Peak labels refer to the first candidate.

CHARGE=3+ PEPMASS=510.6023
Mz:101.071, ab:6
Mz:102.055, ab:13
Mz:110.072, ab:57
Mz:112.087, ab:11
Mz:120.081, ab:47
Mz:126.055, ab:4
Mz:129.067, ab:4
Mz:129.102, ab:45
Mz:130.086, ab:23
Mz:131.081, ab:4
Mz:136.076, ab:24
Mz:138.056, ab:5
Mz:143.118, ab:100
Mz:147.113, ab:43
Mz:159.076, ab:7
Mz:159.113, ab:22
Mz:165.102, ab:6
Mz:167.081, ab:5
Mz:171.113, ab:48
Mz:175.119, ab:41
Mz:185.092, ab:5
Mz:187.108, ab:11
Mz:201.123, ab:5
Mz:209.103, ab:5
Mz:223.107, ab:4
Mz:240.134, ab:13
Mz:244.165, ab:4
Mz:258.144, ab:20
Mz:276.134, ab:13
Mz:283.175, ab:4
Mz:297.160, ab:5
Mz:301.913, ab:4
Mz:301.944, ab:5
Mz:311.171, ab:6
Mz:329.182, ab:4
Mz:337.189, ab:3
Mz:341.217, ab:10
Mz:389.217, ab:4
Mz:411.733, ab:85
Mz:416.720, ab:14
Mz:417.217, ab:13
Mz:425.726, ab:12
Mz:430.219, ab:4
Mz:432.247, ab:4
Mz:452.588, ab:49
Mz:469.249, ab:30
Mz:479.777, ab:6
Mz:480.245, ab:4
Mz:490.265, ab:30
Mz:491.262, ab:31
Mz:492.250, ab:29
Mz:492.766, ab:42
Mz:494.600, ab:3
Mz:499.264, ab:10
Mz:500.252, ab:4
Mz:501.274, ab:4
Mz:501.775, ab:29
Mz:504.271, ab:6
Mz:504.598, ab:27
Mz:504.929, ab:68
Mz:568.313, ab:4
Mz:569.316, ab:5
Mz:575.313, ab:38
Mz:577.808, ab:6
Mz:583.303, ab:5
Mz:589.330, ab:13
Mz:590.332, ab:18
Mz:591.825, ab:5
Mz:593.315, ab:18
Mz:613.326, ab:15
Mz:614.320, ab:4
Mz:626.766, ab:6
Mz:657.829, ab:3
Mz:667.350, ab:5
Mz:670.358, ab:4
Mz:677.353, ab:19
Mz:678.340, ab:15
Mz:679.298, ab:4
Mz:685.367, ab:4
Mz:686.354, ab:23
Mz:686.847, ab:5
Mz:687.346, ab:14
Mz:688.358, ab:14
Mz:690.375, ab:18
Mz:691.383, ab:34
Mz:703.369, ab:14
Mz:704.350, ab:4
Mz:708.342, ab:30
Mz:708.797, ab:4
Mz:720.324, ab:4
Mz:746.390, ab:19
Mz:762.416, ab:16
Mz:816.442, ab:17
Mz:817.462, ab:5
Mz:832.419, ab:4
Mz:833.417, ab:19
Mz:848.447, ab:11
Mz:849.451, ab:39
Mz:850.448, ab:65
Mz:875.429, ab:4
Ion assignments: {"y6 2+": 411.733, "parent-NH3 3+": 504.929, "imm H": 110.072, "y1": 175.119, "b5-H2O": 575.313, "b6": 708.342, "y7 2+": 469.249, "parent-H2O 3+": 504.598, "imm Y": 136.076, "b5": 593.315, "b11 2+": 678.340, "y11-NH3 2+": 688.358, "imm R-NH3": 112.087, "imm Q": 101.071, "b2": 209.103, "b5 2+": 297.160, "y9 2+": 583.303, "b10 2+": 614.320}
Leading candidate: HARLDDSYRLQR
Estimated confidence: 0.95
Mods: none | Molecular formula: C64H104N24O20 | Monoisotopic mass: 1528.7859 Da | Precursor error: -0.5 ppm | Matched intensity: 29% | Order not fixed by the main ion series: H1-A2, L4-D5, S7-L10
Further peaks fit a co-eluting peptide: GLSATVTGGQK [z=2] - y1 147.113, b2 171.113, b3 258.144, b4 329.182, y4 389.217, y5 490.265, y6 589.330, y7 690.375, y9 848.447

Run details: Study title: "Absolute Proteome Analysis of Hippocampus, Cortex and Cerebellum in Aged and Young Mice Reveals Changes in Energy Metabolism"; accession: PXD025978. Sample: Mus musculus. Recorded for this sample: strain: C57BL/10J; extract: SDS lysate, MED FASP LysC and trypsin digest. Digest: trypsin. Run on Q Exactive HF, fragmented with HCD.